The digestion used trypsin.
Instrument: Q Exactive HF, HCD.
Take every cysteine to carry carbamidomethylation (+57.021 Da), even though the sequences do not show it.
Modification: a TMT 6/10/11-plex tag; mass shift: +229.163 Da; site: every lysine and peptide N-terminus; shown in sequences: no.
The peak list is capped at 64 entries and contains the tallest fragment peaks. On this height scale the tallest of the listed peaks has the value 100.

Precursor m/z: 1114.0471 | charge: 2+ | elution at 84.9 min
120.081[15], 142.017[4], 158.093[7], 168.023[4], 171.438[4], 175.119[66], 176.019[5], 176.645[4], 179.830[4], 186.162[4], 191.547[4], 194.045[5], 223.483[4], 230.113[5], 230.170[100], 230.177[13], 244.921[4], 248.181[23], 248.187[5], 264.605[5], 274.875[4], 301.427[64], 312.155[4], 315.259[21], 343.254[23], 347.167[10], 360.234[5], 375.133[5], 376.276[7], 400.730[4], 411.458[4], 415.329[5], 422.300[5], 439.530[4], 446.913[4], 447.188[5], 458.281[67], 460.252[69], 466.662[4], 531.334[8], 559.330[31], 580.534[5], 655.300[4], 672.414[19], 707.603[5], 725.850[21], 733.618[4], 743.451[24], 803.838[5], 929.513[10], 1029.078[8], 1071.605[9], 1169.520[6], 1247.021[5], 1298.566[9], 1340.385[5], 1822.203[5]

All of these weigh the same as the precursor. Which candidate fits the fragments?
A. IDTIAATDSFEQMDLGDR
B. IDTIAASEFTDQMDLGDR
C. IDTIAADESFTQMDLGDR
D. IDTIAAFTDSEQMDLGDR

C, that is, IDTIAADESFTQMDLGDR. Matches (b and y ions) = 8 for A, 8 for B, 11 for C and 8 for D.

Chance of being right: 99%
What each peak is: 120.08 is imm(F), 158.09 is y1-NH3, 175.12 is y1, 230.11 is internal-TQ, 230.17 is cleaved tag, 315.26 is a1, 343.25 is b1, 347.17 is y3, 375.13 is internal-QMD, 458.28 is b2, 460.25 is y4, 531.33 is a3, 559.33 is b3, 672.41 is b4, 743.45 is b5, 929.51 is b7, 1169.52 is y10, 1298.57 is y11